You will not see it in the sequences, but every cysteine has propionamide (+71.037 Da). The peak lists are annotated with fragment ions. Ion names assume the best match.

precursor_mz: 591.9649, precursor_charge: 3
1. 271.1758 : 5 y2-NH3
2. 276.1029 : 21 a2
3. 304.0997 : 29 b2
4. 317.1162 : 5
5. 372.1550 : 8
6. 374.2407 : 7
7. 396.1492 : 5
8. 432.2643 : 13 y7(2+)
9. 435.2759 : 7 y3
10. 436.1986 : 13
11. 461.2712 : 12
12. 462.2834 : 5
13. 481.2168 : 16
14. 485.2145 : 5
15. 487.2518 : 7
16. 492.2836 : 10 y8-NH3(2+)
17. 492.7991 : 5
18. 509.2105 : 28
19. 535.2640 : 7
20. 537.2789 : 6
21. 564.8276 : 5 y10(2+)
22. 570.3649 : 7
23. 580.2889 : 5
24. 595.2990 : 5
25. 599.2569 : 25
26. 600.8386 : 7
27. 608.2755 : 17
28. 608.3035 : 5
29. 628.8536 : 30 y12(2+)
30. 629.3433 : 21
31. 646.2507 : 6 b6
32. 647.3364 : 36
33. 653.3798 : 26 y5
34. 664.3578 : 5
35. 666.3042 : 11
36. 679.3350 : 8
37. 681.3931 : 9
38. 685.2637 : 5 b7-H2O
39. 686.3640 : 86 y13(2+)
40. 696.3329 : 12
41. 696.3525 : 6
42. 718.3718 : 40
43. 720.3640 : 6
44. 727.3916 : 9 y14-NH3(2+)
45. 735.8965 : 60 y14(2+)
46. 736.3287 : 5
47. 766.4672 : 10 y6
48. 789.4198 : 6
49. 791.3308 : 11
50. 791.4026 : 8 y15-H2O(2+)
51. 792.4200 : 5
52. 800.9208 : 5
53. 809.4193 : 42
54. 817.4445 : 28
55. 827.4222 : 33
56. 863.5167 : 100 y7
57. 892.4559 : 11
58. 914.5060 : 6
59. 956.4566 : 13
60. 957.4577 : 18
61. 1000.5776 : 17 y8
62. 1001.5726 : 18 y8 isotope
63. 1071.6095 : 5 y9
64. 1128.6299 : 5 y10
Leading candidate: CEVN[+0.9840]GAGAHPLFAFLR (90%)
Modifications: deamidation on N4
Mass error: +3.4 ppm
Explained intensity: 47%
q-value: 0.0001
From protein: Glutathione peroxidase 1 (GPX1, P07203)
Taxon: Homo sapiens
Precursor neutral mass: 1772.873 Da
Order taken from the database: C1-E2, G5-A6, F12-A13, F14-R16

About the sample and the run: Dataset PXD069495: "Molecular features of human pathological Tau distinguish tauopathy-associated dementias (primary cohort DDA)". Organism of origin: Homo sapiens. Experimental condition: material: cerebral cortex; clinical group: chronic traumatic encephalopathy; extract: sarkosyl-insoluble fraction. Proteins were digested with trypsin. Instrument used: timsTOF Pro.